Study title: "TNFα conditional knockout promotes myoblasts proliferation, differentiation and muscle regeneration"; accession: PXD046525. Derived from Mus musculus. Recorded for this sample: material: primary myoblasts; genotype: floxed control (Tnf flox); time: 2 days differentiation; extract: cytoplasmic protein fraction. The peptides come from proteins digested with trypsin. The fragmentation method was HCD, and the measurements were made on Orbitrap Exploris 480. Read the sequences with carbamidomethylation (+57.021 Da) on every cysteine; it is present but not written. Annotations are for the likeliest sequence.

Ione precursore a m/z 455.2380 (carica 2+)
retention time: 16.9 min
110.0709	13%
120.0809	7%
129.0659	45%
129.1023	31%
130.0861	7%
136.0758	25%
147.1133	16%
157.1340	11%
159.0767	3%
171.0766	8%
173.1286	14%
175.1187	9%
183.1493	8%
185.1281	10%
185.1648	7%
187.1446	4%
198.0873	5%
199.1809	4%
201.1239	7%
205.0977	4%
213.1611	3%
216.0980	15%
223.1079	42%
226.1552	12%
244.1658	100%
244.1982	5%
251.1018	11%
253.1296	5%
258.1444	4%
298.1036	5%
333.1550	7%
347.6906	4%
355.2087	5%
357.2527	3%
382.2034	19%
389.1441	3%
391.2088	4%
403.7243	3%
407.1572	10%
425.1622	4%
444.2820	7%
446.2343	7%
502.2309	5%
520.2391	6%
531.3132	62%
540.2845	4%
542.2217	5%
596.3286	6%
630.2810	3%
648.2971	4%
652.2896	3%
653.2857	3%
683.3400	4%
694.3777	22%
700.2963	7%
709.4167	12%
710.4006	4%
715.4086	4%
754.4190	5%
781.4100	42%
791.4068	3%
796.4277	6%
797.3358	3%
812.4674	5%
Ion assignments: {"129.0659": "b2", "129.1023": "y1-H2O", "130.0861": "y1-NH3", "136.0758": "Y immonium", "147.1133": "y1", "159.0767": "internal AS", "173.1286": "internal SI-CO", "198.0873": "b3-H2O", "201.1239": "internal SI", "216.0980": "b3", "223.1079": "internal SY-CO", "226.1552": "y2-H2O", "244.1658": "y2", "251.1018": "internal SY", "347.6906": "y6²⁺", "357.2527": "y3", "382.2034": "y7-H2O²⁺", "391.2088": "y7²⁺", "444.2820": "y4", "446.2343": "prec-H2O²⁺", "531.3132": "y5", "648.2971": "b7-H2O", "694.3777": "y6", "781.4100": "y7"}
Best match: GASYSSIPK
Posterior probability: 99%
Next best: n/a
Modified residues: none
Molecular formula: C40H64N10O14
Precursor mass error: +1.2 ppm
Cleavages seen: 7 of 8
Species: Mus musculus
Precursor neutral mass: 908.461 Da
Stretches of unproven order: G1-A2